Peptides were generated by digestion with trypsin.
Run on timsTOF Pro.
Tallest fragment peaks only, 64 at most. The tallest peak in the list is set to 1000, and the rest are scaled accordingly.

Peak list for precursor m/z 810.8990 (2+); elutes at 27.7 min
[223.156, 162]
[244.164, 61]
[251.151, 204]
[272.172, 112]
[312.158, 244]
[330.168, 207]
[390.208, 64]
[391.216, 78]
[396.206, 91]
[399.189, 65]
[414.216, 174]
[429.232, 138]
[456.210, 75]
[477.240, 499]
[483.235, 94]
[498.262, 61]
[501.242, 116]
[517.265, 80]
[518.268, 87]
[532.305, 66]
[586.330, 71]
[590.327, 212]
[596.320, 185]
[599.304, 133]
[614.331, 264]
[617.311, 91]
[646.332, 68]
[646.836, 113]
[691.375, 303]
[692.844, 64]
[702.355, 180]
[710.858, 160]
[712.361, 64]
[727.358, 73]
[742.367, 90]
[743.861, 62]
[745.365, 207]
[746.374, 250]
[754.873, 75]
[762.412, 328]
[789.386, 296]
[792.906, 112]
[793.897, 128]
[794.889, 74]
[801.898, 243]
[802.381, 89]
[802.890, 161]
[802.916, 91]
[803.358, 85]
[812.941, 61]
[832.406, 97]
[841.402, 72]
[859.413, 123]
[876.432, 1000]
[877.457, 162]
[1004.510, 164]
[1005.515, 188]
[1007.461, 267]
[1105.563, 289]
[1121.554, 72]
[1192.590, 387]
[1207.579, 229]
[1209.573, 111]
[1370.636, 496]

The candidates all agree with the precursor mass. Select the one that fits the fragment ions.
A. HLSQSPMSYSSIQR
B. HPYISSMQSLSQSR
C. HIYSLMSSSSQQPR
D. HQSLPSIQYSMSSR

C

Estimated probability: 0.99
Matched peaks: 223.156 [a2+], 251.151 [b2+], 272.172 [y2+], 396.206 [b3-H2O+], 414.216 [b3+], 483.235 [b4-H2O+], 501.242 [b4+], 596.320 [b5-H2O+], 614.331 [b5+], 702.355 [y6+], 727.358 [b6-H2O+], 742.367 [y13++], 789.386 [y7+], 801.898 [precursor-H2O++], 802.381 [precursor-NH3++], 802.890 [precursor-NH3++ iso1], 832.406 [b7+], 1007.461 [y9+], 1207.579 [y11+], 1370.636 [y12+]
Further peaks fit a co-eluting peptide: ISEVSTQNATLSSQR (2+, m/z 810.91): 330.168 [b3+], 390.208 [y3+], 477.240 [y4+], 590.327 [y5+], 617.311 [b6+], 691.375 [y6+], 762.412 [y7+], 859.413 [b8+], 1004.510 [y9+], 1105.563 [y10+], 1192.590 [y11+]